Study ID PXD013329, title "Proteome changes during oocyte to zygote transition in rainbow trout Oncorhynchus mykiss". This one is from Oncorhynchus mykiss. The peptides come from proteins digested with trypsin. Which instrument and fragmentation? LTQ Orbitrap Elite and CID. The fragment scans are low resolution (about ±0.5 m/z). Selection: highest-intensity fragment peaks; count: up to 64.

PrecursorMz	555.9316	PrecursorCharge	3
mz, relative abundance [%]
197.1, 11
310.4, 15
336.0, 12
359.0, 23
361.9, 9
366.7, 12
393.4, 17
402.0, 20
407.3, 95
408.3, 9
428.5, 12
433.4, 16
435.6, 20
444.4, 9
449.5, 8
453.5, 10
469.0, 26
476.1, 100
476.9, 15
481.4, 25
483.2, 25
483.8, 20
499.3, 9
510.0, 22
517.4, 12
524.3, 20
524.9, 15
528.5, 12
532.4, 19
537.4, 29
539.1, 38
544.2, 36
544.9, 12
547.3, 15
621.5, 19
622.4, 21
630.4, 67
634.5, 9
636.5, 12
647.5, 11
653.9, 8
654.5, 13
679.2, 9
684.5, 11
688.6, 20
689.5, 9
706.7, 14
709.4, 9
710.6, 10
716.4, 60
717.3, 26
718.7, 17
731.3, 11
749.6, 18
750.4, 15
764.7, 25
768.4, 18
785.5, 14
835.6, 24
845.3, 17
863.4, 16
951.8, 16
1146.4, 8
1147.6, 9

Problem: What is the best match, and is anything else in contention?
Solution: VNEMEISNDNLPYK, probability 0.99

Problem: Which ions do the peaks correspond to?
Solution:
m/z 476.1: y8++
m/z 407.3: y3+
m/z 630.4: b11++
m/z 716.4: b6+
m/z 717.3: b6+ M+1
m/z 621.5: b11-H2O++
m/z 532.4: y9++
m/z 749.6: y6+
m/z 393.4: b7-H2O++
m/z 863.4: y7+
m/z 310.4: y2+
m/z 197.1: b2-NH3+
m/z 679.2: b12++
m/z 408.3: y3+ M+1
m/z 634.5: y5+
m/z 1146.4: b10+

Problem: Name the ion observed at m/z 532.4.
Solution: Identity of m/z 532.4: y9++ - the last 9 residues (ISNDNLPYK), charge 2+.

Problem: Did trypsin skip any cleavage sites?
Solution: It has none.

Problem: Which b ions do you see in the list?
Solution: b6, b10, b11 and b12.

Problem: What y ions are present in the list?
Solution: y2, y3, y5, y6, y7, y8 and y9.